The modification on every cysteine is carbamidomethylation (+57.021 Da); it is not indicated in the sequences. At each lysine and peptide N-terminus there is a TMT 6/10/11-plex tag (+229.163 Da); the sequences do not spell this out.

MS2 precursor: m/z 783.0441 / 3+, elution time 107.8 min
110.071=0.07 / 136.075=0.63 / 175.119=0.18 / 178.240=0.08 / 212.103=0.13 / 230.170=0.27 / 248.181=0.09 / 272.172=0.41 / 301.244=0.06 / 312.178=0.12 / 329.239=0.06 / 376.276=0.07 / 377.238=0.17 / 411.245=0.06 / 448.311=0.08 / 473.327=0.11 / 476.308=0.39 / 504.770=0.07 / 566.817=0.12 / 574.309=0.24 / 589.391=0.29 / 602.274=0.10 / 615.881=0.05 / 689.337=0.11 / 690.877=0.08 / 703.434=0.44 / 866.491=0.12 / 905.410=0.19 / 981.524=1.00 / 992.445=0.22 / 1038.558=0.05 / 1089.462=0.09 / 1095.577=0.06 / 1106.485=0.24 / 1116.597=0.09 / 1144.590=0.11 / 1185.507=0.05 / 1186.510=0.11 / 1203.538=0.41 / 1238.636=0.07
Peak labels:
H immonium 110.071
Y immonium 136.075
y1 175.119
internal PN 212.103
cleaved tag 230.170
y2 312.178
b1 377.238
y3 411.245
a2 448.311
b2 476.308
y4 574.309
b3 589.391
y10++ 602.274
y5 689.337
b4 703.434
b5 866.491
y7 905.410
b6 981.524
y8 992.445
y9-NH3 1089.462
y9 1106.485
a7 1116.597
b7 1144.590
y10-NH3 1186.510
y10 1203.538
ID: FVINYDYPNSSEDYVHR (99%)
PTMs: only the fixed ones; Mass error: -0.6 ppm; Bond coverage: 15 of 16; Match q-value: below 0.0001; Protein match: RNA helicase (DDX17, A0ABI7YED6); Protein's organism: Felis catus

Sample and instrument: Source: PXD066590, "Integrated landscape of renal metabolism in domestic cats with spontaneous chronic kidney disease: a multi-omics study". The sample was obtained from Felis catus. The study profiles metabolic reprogramming in the kidneys of domestic cats with spontaneous chronic kidney disease, comparing healthy controls, early-stage (IRIS 1/2) and late-stage (IRIS 3/4) CKD. Renal cortex and medulla proteomes were measured with TMT 6-plex multiplexing, with pooled reference channels in every set, alongside serum metabolomics and tissue RNA-seq. Sample conditions: material: kidney medulla. For digestion, trypsin was used. Note that the instrument was Orbitrap Fusion Lumos.